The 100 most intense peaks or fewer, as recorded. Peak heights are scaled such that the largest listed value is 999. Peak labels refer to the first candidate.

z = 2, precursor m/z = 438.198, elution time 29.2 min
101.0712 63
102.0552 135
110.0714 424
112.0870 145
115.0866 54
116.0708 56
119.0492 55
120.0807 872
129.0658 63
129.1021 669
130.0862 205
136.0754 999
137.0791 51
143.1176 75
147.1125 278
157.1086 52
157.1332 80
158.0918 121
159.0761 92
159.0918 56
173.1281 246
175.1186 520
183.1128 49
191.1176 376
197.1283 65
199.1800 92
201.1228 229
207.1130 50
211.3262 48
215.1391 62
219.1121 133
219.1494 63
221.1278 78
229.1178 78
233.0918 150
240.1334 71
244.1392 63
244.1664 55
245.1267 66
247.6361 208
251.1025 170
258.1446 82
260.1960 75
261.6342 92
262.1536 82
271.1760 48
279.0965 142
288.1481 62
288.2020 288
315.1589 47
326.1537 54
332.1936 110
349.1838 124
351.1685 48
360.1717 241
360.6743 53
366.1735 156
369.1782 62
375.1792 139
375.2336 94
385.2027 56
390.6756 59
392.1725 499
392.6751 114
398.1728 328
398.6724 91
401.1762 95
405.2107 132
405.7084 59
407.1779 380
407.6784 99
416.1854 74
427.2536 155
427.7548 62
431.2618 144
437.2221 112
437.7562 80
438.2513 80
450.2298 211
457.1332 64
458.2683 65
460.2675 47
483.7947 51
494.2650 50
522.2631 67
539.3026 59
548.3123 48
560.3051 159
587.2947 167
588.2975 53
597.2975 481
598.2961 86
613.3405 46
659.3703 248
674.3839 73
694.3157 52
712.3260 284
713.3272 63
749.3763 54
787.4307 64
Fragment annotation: 175.1186: y1 +R; 262.1536: y2 +S; 349.1838: y3 +S; 450.2298: y4 +T; 597.2975: y5 +F; 712.3260: y6 +D; 279.0965: b2 +YD; 157.1086: y1-H2O; 158.0918: y1-NH3; 244.1392: y2-H2O; 245.1267: y2-NH3; 694.3157: y6-H2O; 251.1025: a2; 398.1728: a3; 112.0870: Imm-R-NH3; 120.0807: Imm-F; 136.0754: Imm-Y; 137.0791: Imm-Y iso1; 598.2961: y5 iso1; 713.3272: y6 iso1
Possible identities: {"YDFTSSR": "very strong"}
PTMs: none | Calculated mass: 874.3821 Da | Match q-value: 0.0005 | Taxon: Mus musculus | Stretches of unproven order: none

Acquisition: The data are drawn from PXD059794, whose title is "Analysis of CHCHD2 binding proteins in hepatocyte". Sample species: Mus musculus. Conditions of this sample: material: primary hepatocytes; genotype: overexpression of human CHCHD2 (adenovirus); extract: co-immunoprecipitation eluate. enzyme=trypsin. Acquisition was done on Q Exactive HF.